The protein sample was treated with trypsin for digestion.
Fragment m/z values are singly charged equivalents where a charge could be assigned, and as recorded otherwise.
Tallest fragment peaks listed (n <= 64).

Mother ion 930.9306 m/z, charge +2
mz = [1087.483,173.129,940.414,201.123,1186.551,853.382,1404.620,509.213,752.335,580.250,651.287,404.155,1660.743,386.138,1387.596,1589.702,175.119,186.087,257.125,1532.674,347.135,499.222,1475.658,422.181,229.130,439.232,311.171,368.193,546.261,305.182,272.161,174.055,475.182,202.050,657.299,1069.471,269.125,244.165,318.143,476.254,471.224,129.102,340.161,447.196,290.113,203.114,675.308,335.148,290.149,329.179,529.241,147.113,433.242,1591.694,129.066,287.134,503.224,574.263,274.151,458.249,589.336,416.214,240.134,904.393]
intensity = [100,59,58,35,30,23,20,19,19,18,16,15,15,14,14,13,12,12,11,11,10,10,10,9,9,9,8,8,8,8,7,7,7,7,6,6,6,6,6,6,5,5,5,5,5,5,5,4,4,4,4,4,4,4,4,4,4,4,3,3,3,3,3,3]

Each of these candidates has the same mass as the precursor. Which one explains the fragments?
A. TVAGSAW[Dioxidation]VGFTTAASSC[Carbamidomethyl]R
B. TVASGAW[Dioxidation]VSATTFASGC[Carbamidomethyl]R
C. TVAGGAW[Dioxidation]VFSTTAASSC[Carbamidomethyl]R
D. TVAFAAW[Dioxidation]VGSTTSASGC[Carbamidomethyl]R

Pick C, TVAGGAW[Dioxidation]VFSTTAASSC[Carbamidomethyl]R. Matched b and y ions stand at 16 for A, 8 for B, 20 for C and 6 for D.

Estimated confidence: 90%
Assignments:
| m/z | ion |
|---|---|
| 175.12 | y1 |
| 335.15 | y2 |
| 422.18 | y3 |
| 509.21 | y4 |
| 580.25 | y5 |
| 651.29 | y6 |
| 752.34 | y7 |
| 853.38 | y8 |
| 940.41 | y9 |
| 1087.48 | y10 |
| 1186.55 | y11 |
| 1404.62 | y12 |
| 1475.66 | y13 |
| 1532.67 | y14 |
| 1589.70 | y15 |
| 1660.74 | y16 |
| 201.12 | b2 |
| 272.16 | b3 |
| 329.18 | b4 |
| 675.31 | b7 |
| 1069.47 | y10-H2O |
| 1387.60 | y12-NH3 |
| 311.17 | b4-H2O |
| 368.19 | b5-H2O |
| 439.23 | b6-H2O |
| 657.30 | b7-H2O |
| 173.13 | a2 |
| 244.17 | a3 |
| 129.07 | AG internal |
| 186.09 | AGG internal |
| 257.13 | AGGA internal |
| 290.11 | AW[Dioxidation] internal |
| 290.15 | W[Dioxidation]V-CO internal |
| 318.14 | W[Dioxidation]V internal |
| 347.14 | GAW[Dioxidation] internal |
| 404.16 | GGAW[Dioxidation] internal |